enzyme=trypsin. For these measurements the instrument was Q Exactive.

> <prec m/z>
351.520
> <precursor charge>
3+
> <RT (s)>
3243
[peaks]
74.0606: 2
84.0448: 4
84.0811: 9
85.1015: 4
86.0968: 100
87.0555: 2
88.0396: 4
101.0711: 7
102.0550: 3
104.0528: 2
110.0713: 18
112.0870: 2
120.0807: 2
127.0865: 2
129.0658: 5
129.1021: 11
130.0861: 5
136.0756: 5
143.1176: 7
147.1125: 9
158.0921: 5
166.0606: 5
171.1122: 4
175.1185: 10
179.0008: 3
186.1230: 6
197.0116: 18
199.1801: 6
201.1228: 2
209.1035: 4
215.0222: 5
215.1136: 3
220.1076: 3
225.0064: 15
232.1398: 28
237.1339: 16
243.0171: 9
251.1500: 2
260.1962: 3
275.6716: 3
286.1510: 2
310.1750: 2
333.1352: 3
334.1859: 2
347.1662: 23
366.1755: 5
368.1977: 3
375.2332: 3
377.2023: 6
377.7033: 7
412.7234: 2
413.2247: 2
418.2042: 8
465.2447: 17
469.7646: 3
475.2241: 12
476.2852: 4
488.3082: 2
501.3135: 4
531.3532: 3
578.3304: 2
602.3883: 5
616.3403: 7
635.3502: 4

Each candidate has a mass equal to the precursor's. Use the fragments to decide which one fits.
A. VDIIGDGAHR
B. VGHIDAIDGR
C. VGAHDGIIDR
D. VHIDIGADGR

D, i.e. VHIDIGADGR.

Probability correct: 99%
Assigned peaks: 86.0968 imm. L/I, 232.1398 y2+, 347.1662 y3+, 110.0713 imm. H, 465.2447 b4+, 237.1339 b2+, 475.2241 y5+, 175.1185 y1+, 418.2042 y4+, 101.0711 internal GA-CO, 143.1176 internal IG-CO, 158.0921 y1-NH3+, 129.0658 internal GA, 366.1755 internal HID, 88.0396 imm. D, 171.1122 internal IG, 635.3502 b6+, 215.1136 y2-NH3+, 251.1500 internal HI, 578.3304 b5+, 112.0870 imm. R-NH3